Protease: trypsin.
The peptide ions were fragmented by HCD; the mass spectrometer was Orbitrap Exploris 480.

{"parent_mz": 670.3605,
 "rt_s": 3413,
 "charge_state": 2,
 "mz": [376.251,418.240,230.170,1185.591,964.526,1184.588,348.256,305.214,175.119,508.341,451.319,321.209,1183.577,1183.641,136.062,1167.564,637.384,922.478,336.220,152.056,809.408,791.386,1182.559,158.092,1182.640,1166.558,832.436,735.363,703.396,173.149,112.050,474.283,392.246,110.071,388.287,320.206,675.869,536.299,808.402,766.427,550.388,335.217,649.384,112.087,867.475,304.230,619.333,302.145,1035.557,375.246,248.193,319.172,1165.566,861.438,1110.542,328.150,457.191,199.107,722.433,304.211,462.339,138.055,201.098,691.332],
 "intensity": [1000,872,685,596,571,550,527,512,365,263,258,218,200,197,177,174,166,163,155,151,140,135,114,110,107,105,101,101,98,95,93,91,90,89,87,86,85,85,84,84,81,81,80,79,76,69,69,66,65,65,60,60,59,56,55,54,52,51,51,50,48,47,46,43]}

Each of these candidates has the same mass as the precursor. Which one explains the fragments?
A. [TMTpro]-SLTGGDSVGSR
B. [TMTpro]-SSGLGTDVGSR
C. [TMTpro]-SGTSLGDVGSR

Best fit: B
Matched b and y ions: 5 for A, 9 for B and 5 for C.

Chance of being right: 99%
Peak assignments: imm R-NH3 = 112.087, y1-NH3 = 158.092, y1 = 175.119, y3-NH3 = 302.145, tag ion = 305.214, y3 = 319.172, b1 = 392.246, y4 = 418.240, b3 = 536.299, b4 = 649.384, y7 = 691.332, y9 = 861.438, b7 = 922.478
Probable co-eluting peptide: [TMTpro]-APTEEGK[TMTpro]/2 at m/z 670.39, with y1 = 451.319, y2 = 508.341, y3 = 637.384, b4 = 703.396, y4 = 766.427, b5 = 832.436, y5 = 867.475, y6 = 964.526